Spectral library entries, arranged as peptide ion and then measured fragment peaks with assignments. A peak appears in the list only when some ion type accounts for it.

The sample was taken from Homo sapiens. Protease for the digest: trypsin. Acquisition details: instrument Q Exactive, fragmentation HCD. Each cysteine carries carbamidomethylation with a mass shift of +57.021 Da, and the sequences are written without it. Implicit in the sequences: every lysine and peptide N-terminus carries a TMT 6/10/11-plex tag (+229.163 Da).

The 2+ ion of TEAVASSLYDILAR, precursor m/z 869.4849
m/z=230.171, I=100 tag ion
m/z=472.326, I=35 y4+
m/z=531.299, I=18 b3+
m/z=175.120, I=17 y1+
m/z=630.366, I=16 b4+
m/z=1266.648, I=16 b10+
m/z=460.263, I=14 b2+
m/z=1108.602, I=12 y10+
m/z=701.408, I=11 b5+
m/z=1037.573, I=10 y9+
m/z=136.076, I=10 imm Y
m/z=1278.703, I=9 y12+
m/z=857.462, I=8 b7-H2O+
m/z=331.220, I=8 b1+
m/z=788.447, I=7 b6+
m/z=875.470, I=7 b7+
m/z=988.559, I=7 b8+
m/z=1407.751, I=6 y13+
m/z=1207.678, I=6 y11+
Confidence in the match: 99%

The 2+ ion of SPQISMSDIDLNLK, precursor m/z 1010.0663
m/z=230.171, I=100 tag ion
m/z=376.276, I=48 y1+
m/z=317.203, I=43 b1+
m/z=716.488, I=28 y4+
m/z=542.315, I=24 b3+
m/z=289.208, I=18 a1+
m/z=1075.526, I=16 b8+
m/z=489.361, I=15 y2+
m/z=655.399, I=15 b4+
m/z=603.403, I=14 y3+
m/z=1364.734, I=13 y10+
m/z=1303.642, I=13 b10+
m/z=944.604, I=12 y6+
m/z=831.518, I=12 y5+
m/z=742.433, I=11 b5+
m/z=627.403, I=11 a4+
m/z=1146.662, I=10 y8+
m/z=514.320, I=8 a3+
m/z=1001.561, I=7 parent-NH3++
m/z=1702.932, I=7 y13+
m/z=339.203, I=6 int(PQI)
m/z=1277.703, I=5 y9+
m/z=873.468, I=5 b6+
m/z=1001.060, I=5 parent-H2O++
m/z=1477.828, I=5 y11+
m/z=1059.626, I=5 y7+
m/z=1530.771, I=4 b12+
Confidence in the match: 99%

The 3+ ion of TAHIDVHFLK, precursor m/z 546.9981
m/z=110.072, I=100 imm H
m/z=376.276, I=43 y1+
m/z=230.170, I=40 tag ion
m/z=636.429, I=37 y3+
m/z=767.425, I=37 b5+
m/z=489.361, I=31 y2+
m/z=384.215, I=30 b5++
m/z=539.315, I=22 b3+
m/z=402.255, I=16 b2+
m/z=120.081, I=14 imm F
m/z=866.492, I=10 b6+
m/z=270.160, I=8 b3++
m/z=511.321, I=7 a3+
m/z=237.135, I=7 int(VH)
m/z=387.248, I=7 y4++
m/z=331.218, I=6 b1+
m/z=257.140, I=6 int(HF-CO)
m/z=773.490, I=6 y4+
m/z=285.134, I=5 int(HF)
m/z=619.362, I=5 y8++
m/z=838.493, I=4 a6+
m/z=209.140, I=4 int(VH-CO)
m/z=374.262, I=3 a2+
m/z=502.281, I=3 b7++
m/z=433.752, I=2 b6++
m/z=303.223, I=2 a1+
Confidence in the match: 99%